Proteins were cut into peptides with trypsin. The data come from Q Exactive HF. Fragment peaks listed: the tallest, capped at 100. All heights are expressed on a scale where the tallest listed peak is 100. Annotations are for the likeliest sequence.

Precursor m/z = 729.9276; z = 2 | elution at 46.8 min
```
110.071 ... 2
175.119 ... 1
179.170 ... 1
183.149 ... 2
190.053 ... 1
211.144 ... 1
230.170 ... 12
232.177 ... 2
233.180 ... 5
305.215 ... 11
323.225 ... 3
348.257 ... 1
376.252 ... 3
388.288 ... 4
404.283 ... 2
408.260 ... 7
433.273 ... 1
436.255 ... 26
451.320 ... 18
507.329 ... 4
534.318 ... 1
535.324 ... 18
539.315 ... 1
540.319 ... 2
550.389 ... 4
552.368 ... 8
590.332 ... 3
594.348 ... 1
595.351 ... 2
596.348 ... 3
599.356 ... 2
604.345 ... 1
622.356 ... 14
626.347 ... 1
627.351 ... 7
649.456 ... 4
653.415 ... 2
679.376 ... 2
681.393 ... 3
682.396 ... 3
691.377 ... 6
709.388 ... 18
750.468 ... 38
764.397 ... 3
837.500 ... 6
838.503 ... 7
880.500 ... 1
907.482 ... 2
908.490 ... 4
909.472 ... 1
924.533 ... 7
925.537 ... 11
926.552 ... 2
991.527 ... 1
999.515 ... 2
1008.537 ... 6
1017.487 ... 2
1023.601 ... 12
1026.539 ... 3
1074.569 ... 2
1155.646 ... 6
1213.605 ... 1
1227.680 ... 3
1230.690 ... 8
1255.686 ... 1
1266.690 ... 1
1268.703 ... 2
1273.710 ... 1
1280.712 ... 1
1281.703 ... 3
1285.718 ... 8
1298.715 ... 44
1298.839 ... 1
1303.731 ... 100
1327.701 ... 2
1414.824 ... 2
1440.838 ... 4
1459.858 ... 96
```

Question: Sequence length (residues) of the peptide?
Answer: A total of 8 residues.

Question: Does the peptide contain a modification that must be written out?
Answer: Yes. Modification entry: a TMTpro tag on the N-terminus and a TMTpro tag on K8.

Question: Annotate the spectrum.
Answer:
305.215: tag ion
408.260: a1
436.255: b1
451.320: y1
507.329: a2
535.324: b2
552.368: y2
604.345: b3-H2O
622.356: b3
653.415: y3
681.393: a4
691.377: b4-H2O
709.388: b4
750.468: y4
837.500: y5
907.482: b6
924.533: y6
1008.537: b7
1023.601: y7

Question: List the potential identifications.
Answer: [TMTpro]-MVSSPTTK[TMTpro] [99%]

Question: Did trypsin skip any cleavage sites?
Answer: None were missed.